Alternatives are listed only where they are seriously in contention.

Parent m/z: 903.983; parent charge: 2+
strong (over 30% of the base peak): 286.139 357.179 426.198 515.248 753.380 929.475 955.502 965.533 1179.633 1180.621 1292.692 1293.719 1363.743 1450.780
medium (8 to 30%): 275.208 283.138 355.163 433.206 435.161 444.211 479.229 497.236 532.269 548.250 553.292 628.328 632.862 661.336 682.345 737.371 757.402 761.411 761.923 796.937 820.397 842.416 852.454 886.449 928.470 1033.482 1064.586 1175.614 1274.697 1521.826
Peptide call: DVAASAIDVLVAEYDKK - 0.90
Mods: none; Calculated mass: 1805.9411 Da; Matched intensity: 69%; Bonds covered: 13 of 16; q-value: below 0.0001
Peaks accounted for: {"275.208": "y2", "553.292": "y4", "682.345": "y5", "753.380": "y6", "852.454": "y7", "965.533": "y8", "1064.586": "y9", "1179.633": "y10", "1292.692": "y11", "1363.743": "y12", "1450.780": "y13", "1521.826": "y14", "761.411": "y14^2", "796.937": "y15^2", "286.139": "b3", "357.179": "b4", "444.211": "b5", "515.248": "b6", "628.328": "b7", "842.416": "b9", "955.502": "b10", "1274.697": "y11-H2O", "426.198": "b5-H2O", "497.236": "b6-H2O"}

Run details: Sample source (organism): Myxococcus xanthus DK 1622. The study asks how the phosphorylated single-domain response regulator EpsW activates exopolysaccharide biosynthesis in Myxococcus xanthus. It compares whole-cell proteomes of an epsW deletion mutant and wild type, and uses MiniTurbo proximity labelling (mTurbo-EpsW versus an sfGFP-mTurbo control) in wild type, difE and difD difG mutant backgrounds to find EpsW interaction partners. Conditions of this sample: strain: DK1622 background; material: cells. Proteins were digested with trypsin. Fragmentation by HCD; spectra measured on Orbitrap Exploris 480.